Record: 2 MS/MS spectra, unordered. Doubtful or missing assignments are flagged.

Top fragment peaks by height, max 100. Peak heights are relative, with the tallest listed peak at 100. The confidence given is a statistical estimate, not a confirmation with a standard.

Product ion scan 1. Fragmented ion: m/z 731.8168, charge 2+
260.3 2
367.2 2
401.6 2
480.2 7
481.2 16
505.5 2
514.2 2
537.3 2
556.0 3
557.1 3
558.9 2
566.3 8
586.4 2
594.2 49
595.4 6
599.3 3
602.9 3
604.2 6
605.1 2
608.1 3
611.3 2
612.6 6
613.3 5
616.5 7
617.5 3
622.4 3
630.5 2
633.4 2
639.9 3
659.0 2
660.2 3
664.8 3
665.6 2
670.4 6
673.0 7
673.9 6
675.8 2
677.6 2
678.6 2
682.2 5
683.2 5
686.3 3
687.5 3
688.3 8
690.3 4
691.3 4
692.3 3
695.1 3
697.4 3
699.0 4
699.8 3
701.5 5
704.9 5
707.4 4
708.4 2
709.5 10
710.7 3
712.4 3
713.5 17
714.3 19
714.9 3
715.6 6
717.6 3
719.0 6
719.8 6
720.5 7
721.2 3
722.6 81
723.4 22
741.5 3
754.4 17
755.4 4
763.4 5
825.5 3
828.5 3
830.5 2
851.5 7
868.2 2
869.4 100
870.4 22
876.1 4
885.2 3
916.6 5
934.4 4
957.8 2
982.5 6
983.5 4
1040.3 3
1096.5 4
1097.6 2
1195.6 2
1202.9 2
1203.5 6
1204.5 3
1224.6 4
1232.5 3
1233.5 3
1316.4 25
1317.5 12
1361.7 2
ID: C(+57.02)C(+57.02)LC(+57.02)FQNIYGK
Confidence in the match: leaning
Other contenders: C(+57.02)C(+57.02)C(+57.02)LFQNIYGK (doubtful)
Identified fragments for the leading candidate: 367.2 y3, 480.2 y4, 594.2 y5 or b4, 869.4 y7, 870.4 y7 13C, 1096.5 b8, 1097.6 b8 13C, 1316.4 b10, 1317.5 b10 13C

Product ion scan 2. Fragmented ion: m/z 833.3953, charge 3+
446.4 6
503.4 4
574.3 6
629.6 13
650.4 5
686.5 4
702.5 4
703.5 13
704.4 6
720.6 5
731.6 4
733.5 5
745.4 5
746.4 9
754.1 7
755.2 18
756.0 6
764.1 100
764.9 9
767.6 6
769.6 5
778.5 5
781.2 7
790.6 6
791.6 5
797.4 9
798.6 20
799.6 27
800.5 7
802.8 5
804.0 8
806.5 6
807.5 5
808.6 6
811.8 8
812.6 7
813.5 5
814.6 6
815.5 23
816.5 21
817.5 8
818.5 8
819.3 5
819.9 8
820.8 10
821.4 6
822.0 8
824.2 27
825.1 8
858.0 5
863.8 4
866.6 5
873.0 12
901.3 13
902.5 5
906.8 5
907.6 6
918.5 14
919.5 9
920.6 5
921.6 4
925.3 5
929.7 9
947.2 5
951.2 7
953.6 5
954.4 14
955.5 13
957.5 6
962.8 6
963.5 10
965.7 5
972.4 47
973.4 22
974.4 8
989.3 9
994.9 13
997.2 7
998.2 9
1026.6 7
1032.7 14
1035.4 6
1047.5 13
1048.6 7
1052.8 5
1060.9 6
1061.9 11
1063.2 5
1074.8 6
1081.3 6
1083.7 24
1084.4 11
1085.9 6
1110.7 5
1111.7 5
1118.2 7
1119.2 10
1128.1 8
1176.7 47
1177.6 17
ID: FMVQTM(+15.99)FAPDGPIESQEQLWK
Confidence in the match: leaning
Other contenders: FM(+15.99)VQTMFAPDGPIESQEQLWK (doubtful)
Identified fragments for the leading candidate: 446.4 y3, 574.3 y4, 629.6 y10^2, 703.5 y5, 704.4 y5 13C, 764.1 y13^2, 799.6 y14^2, 873.0 y15^2, 901.3 b7, 902.5 b7 13C, 918.5 y7, 919.5 y7 13C, 972.4 b8, 973.4 b8 13C, 1047.5 y8, 1048.6 y8 13C, 1083.7 b19^2, 1176.7 b20^2

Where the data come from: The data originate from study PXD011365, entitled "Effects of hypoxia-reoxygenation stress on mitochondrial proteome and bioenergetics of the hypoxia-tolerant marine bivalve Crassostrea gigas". Origin (species): Magallana gigas. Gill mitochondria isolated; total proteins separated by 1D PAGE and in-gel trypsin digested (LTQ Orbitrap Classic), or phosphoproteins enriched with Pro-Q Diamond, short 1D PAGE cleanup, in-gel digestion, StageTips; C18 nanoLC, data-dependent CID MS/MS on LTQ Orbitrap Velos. Conditions of this sample: material: gill mitochondria; extract: phosphoprotein-enriched mitochondrial proteins. Peptides were generated by digestion with trypsin. Fragmentation type: CID. Low-resolution MS/MS; allow 0.5 m/z on fragment masses.